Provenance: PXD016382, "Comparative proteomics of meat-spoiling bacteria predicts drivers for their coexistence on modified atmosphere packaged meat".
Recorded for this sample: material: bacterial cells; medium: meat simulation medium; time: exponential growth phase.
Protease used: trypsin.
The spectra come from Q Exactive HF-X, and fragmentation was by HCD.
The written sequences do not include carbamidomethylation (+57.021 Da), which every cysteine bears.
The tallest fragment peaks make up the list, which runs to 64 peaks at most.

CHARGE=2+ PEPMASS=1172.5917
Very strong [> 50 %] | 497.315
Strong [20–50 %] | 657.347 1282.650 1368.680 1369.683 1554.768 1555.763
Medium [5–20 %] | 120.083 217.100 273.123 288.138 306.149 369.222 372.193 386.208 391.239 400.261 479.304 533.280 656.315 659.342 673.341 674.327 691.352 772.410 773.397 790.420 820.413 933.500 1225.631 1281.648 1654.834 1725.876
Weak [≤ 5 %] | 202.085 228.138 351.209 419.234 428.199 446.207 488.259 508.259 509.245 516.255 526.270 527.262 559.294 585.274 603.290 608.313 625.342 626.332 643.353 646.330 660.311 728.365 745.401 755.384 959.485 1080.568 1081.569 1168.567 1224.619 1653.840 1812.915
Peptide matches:
1. FSALNSAVWSGGSFIYCPPGVK | very high
Precursor error: +14.1 ppm; Share of listed intensity explained: 71%; Bonds covered: 14 of 21; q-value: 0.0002; From protein: Fe-S cluster assembly protein SufB (sufB, A0A1D2KL64); Position in protein: 172-193; Organism: Brochothrix thermosphacta; Observed mass: 2343.169 Da
Marked peaks: 120.08 is F immonium, 202.09 is int(NS), 217.10 is b2-H2O, 228.14 is int(LN), 273.12 is int(NSA), 288.14 is b3-H2O, 306.15 is b3, 351.21 is int(PPGV), 372.19 is int(NSAV), 386.21 is int(SALN), 391.24 is a4, 400.26 is y4, 419.23 is b4, 497.32 is y5, 516.26 is b5-NH3, 533.28 is b5, 603.29 is b6-NH3, 657.35 is y6, 673.34 is b7-H2O, 674.33 is b7-NH3, 691.35 is b7, 772.41 is b8-H2O, 773.40 is b8-NH3, 790.42 is b8, 820.41 is y7, 933.50 is y8, 1080.57 is y9, 1081.57 is y9 13C, 1224.62 is y11, 1225.63 is y11 13C, 1281.65 is y12, 1282.65 is y12 13C, 1368.68 is y13, 1369.68 is y13 13C, 1554.77 is y14, 1653.84 is y15